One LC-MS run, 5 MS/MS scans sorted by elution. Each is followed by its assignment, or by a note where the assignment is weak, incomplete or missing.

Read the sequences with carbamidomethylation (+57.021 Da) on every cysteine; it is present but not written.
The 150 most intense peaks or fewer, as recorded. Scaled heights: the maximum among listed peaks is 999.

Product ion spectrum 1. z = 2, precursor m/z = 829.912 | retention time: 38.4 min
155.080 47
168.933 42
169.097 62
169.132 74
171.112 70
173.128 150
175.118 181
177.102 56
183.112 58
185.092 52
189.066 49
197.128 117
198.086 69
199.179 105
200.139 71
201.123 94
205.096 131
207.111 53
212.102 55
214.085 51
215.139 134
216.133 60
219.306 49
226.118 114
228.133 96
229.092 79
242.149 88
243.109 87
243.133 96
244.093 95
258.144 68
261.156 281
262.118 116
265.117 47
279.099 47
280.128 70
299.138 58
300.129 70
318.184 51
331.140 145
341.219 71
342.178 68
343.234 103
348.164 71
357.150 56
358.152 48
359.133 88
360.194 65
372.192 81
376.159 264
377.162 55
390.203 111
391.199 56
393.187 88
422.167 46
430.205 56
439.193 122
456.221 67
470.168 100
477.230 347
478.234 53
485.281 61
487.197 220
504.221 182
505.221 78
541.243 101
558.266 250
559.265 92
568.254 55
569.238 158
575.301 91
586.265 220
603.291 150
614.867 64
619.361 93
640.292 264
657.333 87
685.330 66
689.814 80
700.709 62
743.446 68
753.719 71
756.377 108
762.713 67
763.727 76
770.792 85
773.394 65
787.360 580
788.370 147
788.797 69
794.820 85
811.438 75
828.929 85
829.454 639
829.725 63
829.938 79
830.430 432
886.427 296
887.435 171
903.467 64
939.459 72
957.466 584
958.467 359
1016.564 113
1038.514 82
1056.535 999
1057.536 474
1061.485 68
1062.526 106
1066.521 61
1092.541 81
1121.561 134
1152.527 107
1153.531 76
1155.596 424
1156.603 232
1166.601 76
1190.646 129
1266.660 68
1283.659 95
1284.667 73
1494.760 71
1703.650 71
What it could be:
#1 FGGNQVVAVFYSENK (prob. 75%)
Fragment annotation: 261.156 -> y2 +NK; 477.230 -> y4 +SE; 640.292 -> y5 +Y; 787.360 -> y6 +F; 886.427 -> y7 +V; 957.466 -> y8 +A; 1056.535 -> y9 +V; 1155.596 -> y10 +V; 1283.659 -> y11 +Q; 756.377 -> y14(2+) +GGN; 205.096 -> b2 +FG; 262.118 -> b3 +G; 376.159 -> b4 +N; 504.221 -> b5 +Q; 603.291 -> b6 +V; 773.394 -> b8 +VA; 939.459 -> y8-H2O; 1038.514 -> y9-H2O; 359.133 -> b4-NH3; 487.197 -> b5-NH3; 586.265 -> b6-NH3; 685.330 -> b7-NH3; 177.102 -> a2; 348.164 -> a4; 171.112 -> internal VA; 200.139 -> internal QV-CO; 228.133 -> internal QV; 229.092 -> internal GGN; 243.109 -> internal NQ; 244.093 -> internal EN; 300.129 -> internal GNQ; 342.178 -> internal NQV; 357.150 -> internal GGNQ; 377.162 -> b4 iso1; 478.234 -> y4 iso1; 505.221 -> b5 iso1; 788.370 -> y6 iso1; 887.435 -> y7 iso1; 958.467 -> y8 iso1; 1057.536 -> y9 iso1; 1156.603 -> y10 iso1; 1284.667 -> y11 iso1

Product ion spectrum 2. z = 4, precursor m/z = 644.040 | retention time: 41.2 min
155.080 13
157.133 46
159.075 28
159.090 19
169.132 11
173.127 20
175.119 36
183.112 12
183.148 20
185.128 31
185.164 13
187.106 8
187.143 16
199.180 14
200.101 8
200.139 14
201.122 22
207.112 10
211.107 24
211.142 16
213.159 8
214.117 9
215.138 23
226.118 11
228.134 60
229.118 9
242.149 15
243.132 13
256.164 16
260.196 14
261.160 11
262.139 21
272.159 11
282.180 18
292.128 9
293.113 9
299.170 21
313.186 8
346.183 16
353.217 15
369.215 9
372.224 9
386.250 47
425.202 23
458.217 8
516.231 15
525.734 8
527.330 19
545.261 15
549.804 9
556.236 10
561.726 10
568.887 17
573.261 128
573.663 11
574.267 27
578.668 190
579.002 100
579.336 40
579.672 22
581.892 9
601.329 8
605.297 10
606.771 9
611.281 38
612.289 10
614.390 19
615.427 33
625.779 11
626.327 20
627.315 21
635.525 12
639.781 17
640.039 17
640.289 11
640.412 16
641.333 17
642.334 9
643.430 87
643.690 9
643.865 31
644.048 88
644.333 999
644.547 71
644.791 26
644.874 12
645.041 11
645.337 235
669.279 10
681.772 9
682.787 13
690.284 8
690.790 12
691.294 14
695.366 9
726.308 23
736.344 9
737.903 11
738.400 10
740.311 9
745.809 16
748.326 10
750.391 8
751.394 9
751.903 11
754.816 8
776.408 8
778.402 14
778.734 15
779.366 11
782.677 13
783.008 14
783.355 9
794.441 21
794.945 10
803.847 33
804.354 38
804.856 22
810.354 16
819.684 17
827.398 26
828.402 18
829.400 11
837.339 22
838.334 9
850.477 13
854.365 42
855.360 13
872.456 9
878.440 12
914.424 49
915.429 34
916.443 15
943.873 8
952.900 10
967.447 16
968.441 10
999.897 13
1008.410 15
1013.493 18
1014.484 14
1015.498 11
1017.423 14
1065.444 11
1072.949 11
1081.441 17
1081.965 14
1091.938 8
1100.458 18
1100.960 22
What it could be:
#1 VQALEEANNDLENKIQDWYDK plus a calcium ion in place of two protons (+37.947 Da), site not determined (prob. 90%)
Fragment annotation: 262.139 -> y2 +DK; 425.202 -> y3 +Y; 611.281 -> y4 +W; 726.308 -> y5 +D; 854.365 -> y6 +Q; 967.447 -> y7 +I; 605.297 -> y9(2+) +NK; 1081.441 -> y17(2+); 782.677 -> y19(3+) +AL; 228.134 -> b2 +VQ; 299.170 -> b3 +A; 803.847 -> b14(2+); 837.339 -> y6-NH3; 211.107 -> b2-NH3; 200.139 -> a2; 639.781 -> precursor-NH3(4+); 313.186 -> internal QAL; 159.090 -> immonium W; 612.289 -> y4 iso1; 783.008 -> y19(3+) iso1; 804.354 -> b14(2+) iso1; 804.856 -> b14(2+) iso2; 838.334 -> y6-NH3 iso1

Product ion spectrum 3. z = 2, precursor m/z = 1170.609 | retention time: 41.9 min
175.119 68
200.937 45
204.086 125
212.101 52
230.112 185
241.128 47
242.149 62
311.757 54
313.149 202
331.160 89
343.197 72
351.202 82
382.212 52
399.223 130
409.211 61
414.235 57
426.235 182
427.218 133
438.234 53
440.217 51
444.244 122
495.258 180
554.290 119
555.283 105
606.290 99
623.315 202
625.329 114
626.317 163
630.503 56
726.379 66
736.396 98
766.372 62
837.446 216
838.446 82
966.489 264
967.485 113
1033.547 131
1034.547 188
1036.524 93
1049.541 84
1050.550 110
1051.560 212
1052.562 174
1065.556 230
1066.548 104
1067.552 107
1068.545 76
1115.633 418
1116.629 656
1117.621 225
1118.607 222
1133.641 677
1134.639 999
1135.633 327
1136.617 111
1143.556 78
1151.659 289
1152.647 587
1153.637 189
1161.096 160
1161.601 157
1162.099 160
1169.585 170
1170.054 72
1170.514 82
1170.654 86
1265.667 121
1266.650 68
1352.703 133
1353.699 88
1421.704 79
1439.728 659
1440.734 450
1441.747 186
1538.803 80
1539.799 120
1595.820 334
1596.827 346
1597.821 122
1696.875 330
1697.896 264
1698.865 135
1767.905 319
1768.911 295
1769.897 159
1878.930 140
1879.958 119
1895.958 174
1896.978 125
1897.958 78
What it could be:
#1 QTTIQATGVSSSLVETIQGSGFK at M+1 (prob. 99%)
Fragment annotation: 351.202 -> y3 +GFK; 438.234 -> y4 +S; 495.258 -> y5 +G; 623.315 -> y6 +Q; 736.396 -> y7 +I; 837.446 -> y8 +T; 966.489 -> y9 +E; 1065.556 -> y10 +V; 1265.667 -> y12 +SL; 1352.703 -> y13 +S; 1439.728 -> y14 +S; 1538.803 -> y15 +V; 1595.820 -> y16 +G; 1696.875 -> y17 +T; 1767.905 -> y18 +A; 1895.958 -> y19 +Q; 230.112 -> b2 +QT; 331.160 -> b3 +T; 444.244 -> b4 +I; 606.290 -> y6-NH3; 1878.930 -> y19-NH3; 212.101 -> b2-H2O; 313.149 -> b3-H2O; 426.235 -> b4-H2O; 427.218 -> b4-NH3; 554.290 -> b5-H2O; 555.283 -> b5-NH3; 625.329 -> b6-H2O; 626.317 -> b6-NH3; 726.379 -> b7-H2O; 1143.556 -> b12-H2O; 1161.096 -> precursor-H2O(2+); 242.149 -> internal IQ; 343.197 -> internal TIQ; 414.235 -> internal TIQA; 838.446 -> y8 iso1; 967.485 -> y9 iso1; 1161.601 -> precursor-H2O(2+) iso1; 1162.099 -> precursor-H2O(2+) iso2; 1353.699 -> y13 iso1; 1440.734 -> y14 iso1; 1441.747 -> y14 iso2; 1539.799 -> y15 iso1; 1596.827 -> y16 iso1; 1597.821 -> y16 iso2; 1768.911 -> y18 iso1

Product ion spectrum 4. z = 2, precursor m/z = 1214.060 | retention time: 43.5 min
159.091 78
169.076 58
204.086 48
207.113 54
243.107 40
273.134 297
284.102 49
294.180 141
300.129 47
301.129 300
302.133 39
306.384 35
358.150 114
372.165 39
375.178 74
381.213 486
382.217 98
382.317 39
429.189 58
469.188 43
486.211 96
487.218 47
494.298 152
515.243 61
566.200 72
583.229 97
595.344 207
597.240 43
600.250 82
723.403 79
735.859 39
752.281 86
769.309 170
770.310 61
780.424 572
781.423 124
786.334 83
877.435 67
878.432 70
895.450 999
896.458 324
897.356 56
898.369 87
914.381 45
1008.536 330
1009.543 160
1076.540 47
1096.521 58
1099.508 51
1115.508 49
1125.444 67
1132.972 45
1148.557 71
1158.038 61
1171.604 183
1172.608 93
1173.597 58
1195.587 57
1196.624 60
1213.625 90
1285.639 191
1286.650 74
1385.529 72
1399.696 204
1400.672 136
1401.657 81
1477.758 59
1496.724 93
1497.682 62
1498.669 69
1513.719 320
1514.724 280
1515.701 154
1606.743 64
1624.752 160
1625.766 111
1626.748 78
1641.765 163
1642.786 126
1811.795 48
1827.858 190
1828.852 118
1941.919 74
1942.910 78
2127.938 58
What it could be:
#1 NWGQNWQNNNYLN[Deamidated]GQTLSFK (prob. 99%)
Fragment annotation: 294.180 -> y2 +FK; 381.213 -> y3 +S; 494.298 -> y4 +L; 595.344 -> y5 +T; 723.403 -> y6 +Q; 780.424 -> y7 +G; 895.450 -> y8 +N[Deamidated]; 1008.536 -> y9 +L; 1171.604 -> y10 +Y; 1285.639 -> y11 +N; 1399.696 -> y12 +N; 1513.719 -> y13 +N; 1641.765 -> y14 +Q; 1827.858 -> y15 +W; 1941.919 -> y16 +N; 301.129 -> b2 +NW; 358.150 -> b3 +G; 486.211 -> b4 +Q; 600.250 -> b5 +N; 786.334 -> b6 +W; 914.381 -> b7 +Q; 877.435 -> y8-H2O; 878.432 -> y8-NH3; 1496.724 -> y13-NH3; 1624.752 -> y14-NH3; 284.102 -> b2-NH3; 469.188 -> b4-NH3; 583.229 -> b5-NH3; 769.309 -> b6-NH3; 897.356 -> b7-NH3; 1125.444 -> b9-NH3; 273.134 -> a2; 243.107 -> internal QN; 300.129 -> internal GQN; 372.165 -> internal WGQ; 429.189 -> internal QNW; 159.091 -> immonium W; 302.133 -> b2 iso1; 382.217 -> y3 iso1; 487.218 -> b4 iso1; 770.310 -> b6-NH3 iso1; 781.423 -> y7 iso1; 896.458 -> y8 iso1; 1009.543 -> y9 iso1; 1172.608 -> y10 iso1; 1286.650 -> y11 iso1; 1514.724 -> y13 iso1; 1625.766 -> y14-NH3 iso1; 1828.852 -> y15 iso1; 1942.910 -> y16 iso1

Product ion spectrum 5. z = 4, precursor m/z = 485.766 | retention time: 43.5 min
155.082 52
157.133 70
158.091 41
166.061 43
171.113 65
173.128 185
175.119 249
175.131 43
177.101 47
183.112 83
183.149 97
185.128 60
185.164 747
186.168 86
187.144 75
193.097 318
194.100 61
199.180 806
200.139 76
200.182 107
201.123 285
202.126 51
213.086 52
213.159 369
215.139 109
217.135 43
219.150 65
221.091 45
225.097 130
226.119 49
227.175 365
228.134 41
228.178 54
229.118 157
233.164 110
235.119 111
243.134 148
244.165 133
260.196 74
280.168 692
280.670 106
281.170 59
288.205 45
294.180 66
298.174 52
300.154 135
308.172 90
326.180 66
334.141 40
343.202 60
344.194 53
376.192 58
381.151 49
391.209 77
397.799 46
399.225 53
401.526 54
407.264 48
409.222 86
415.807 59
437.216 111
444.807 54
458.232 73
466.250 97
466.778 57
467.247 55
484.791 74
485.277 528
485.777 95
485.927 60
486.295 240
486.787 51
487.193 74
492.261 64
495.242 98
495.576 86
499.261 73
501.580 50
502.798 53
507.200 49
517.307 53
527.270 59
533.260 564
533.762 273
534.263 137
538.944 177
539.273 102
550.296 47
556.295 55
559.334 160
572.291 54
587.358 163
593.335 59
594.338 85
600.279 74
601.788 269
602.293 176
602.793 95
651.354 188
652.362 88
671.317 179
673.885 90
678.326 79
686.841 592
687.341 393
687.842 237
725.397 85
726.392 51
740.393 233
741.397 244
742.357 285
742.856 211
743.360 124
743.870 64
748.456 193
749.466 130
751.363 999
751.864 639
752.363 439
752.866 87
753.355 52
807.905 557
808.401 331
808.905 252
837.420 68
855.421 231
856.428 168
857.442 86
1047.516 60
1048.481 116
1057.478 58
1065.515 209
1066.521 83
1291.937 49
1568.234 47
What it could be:
#1 ILVIEGLHPMYDERVR (prob. 85%)
Fragment annotation: 175.119 -> y1 +R; 559.334 -> y4 +ERV; 280.168 -> y4(2+); 837.420 -> y6 +YD; 1065.515 -> y8 +PM; 533.260 -> y8(2+); 601.788 -> y9(2+) +H; 401.526 -> y9(3+); 686.841 -> y11(2+) +GL; 458.232 -> y11(3+); 751.363 -> y12(2+) +E; 807.905 -> y13(2+) +I; 538.944 -> y13(3+); 857.442 -> y14(2+) +V; 227.175 -> b2 +IL; 556.295 -> b14(3+); 158.091 -> y1-NH3; 1047.516 -> y8-H2O; 1048.481 -> y8-NH3; 678.326 -> y11-NH3(2+); 742.357 -> y12-H2O(2+); 199.180 -> a2; 171.113 -> internal GL; 185.164 -> internal LV-CO; 213.159 -> internal LV; 215.139 -> internal IE-CO; 235.119 -> internal HP; 243.134 -> internal IE; 300.154 -> internal IEG; 308.172 -> internal GLH; 399.225 -> internal VIEG; 437.216 -> internal EGLH; 186.168 -> internal LV-CO iso1; 200.182 -> a2 iso1; 228.178 -> b2 iso1; 280.670 -> y4(2+) iso1; 281.170 -> y4(2+) iso2; 533.762 -> y8(2+) iso1; 534.263 -> y8(2+) iso2; 602.293 -> y9(2+) iso1; 602.793 -> y9(2+) iso2; 687.341 -> y11(2+) iso1; 687.842 -> y11(2+) iso2; 742.856 -> y12-H2O(2+) iso1; 743.360 -> y12-H2O(2+) iso2; 751.864 -> y12(2+) iso1; 752.363 -> y12(2+) iso2; 752.866 -> y12(2+) iso3; 808.401 -> y13(2+) iso1; 808.905 -> y13(2+) iso2; 1066.521 -> y8 iso1

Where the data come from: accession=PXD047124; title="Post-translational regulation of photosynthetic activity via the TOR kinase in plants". This sample is of Nicotiana benthamiana origin. Sample details: material: leaf; treatment: AZD-8055 (TOR inhibitor); dose: 10 µM. The digesting enzyme was trypsin. Precursors were fragmented using HCD; instrument: Q Exactive.